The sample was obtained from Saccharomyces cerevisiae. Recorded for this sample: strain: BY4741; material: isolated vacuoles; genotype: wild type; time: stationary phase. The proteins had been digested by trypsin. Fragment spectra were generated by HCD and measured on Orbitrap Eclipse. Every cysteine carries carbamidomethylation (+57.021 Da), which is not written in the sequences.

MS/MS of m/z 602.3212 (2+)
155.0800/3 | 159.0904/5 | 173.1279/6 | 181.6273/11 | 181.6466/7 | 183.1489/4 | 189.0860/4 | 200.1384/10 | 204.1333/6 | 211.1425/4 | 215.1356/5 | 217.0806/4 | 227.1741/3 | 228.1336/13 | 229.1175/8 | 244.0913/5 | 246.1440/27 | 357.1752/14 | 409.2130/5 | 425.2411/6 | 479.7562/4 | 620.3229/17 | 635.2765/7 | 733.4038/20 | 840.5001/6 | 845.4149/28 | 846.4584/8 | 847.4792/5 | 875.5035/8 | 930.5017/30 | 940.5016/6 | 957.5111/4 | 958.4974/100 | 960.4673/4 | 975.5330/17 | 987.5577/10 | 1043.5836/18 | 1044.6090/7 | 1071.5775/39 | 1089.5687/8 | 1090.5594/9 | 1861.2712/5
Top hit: DTFDRPLIIN [0.99]
Modified residues: none; Chemical formula: C54H86N14O17; Calculated monoisotopic mass: 1202.6295 Da; Backbone bonds with an ion: 6 of 9; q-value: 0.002; From protein: Fumarate reductase 2 (OSM1, P21375); Protein's organism: Saccharomyces cerevisiae; Order not fixed by the main ion series: D1-T2, D4-R5, P6-L7
Peaks accounted for: {"y2+": 246.1440, "y7+": 840.5001, "y8+": 987.5577, "b2+": 217.0806, "b5+": 635.2765, "b7+": 845.4149, "b8+": 958.4974, "b8++": 479.7562, "b9+": 1071.5775, "y2-H2O+": 228.1336, "y2-NH3+": 229.1175, "a2+": 189.0860, "a8+": 930.5017, "a9+": 1043.5836, "internal PL-CO": 183.1489, "internal PL": 211.1425, "internal LI": 227.1741}